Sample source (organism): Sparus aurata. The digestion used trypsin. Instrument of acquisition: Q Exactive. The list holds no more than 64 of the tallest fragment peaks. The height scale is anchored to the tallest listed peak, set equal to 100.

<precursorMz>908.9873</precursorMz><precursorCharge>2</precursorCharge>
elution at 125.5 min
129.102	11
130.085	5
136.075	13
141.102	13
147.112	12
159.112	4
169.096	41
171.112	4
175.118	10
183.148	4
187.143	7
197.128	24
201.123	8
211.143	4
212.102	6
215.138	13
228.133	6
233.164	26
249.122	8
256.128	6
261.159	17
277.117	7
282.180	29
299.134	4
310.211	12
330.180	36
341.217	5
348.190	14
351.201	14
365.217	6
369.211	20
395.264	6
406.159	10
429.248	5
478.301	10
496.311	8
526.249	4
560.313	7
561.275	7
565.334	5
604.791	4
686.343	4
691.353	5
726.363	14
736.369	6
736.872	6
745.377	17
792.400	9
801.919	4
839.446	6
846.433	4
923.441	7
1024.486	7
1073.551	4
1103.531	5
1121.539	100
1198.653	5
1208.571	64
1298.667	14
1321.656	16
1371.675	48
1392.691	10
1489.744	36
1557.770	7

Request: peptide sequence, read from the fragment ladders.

Charge 2+ and m/z 908.9873 put the neutral mass of the precursor at 1815.960 Da.

y series from the C-terminal end, starting value H2O + H+ (19.018):
y1 175.118: +156.100 = R
y 560.313: +385.195 = a stretch that the mass alone does not identify
y 691.353: +131.040 = M
y 792.400: +101.047 = T
y 923.441: +131.041 = M
y 1024.486: +101.045 = T
y 1121.539: +97.053 = P
y 1208.571: +87.032 = S
y 1321.656: +113.085 = L/I
y 1392.691: +71.035 = A
y 1489.744: +97.053 = P
What remains between the final y ion and the whole peptide (MH+)? 327.22 = a stretch that the mass alone does not identify

Stepping through the b ions from the N-terminus, beginning from a proton (1.007):
b2 215.138: +214.131 = a gap, perhaps L/I + T
b 496.311: +281.173 = a stretch that the mass alone does not identify

Joining the ladders at b 215.138 and y 1489.744: 113.09 = L/I

These singly charged ions give only part of the sequence: <214.131>LPALSPTMTM<385.195>R. L = Leu or Ile.

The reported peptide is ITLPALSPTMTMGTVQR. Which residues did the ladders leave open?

- IT: calculated 214.132, observed 214.131
- GTVQ: calculated 385.196, observed 385.195
The peptide's calculated mass is 1815.959 Da.

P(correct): 99%
Fragment assignments: y1 +R at 175.118 | y5 at 560.313 | y6 +M at 691.353 | y7 +T at 792.400 | y8 +M at 923.441 | y9 +T at 1024.486 | y10 +P at 1121.539 | y10^2 at 561.275 | y11 +S at 1208.571 | y11^2 at 604.791 | y12 +L at 1321.656 | y13 +A at 1392.691 | y14 +P at 1489.744 | y14^2 at 745.377 | y15^2 +L at 801.919 | b2 +IT at 215.138 | b5 +LPA at 496.311 | y10-18 at 1103.531 | y14-18^2 at 736.369 | b2-18 at 197.128 | b3-18 at 310.211 | b5-18 at 478.301 | a2 at 187.143 | int(PA-28) at 141.102 | int(PA) at 169.096 | int(LP-28) at 183.148 | int(LS) at 201.123 | int(LP) at 211.143 | int(VQ) at 228.133 | int(LPA) at 282.180 | int(PALS) at 369.211 | int(LPAL) at 395.264 | y14-18^2 M+1 at 736.872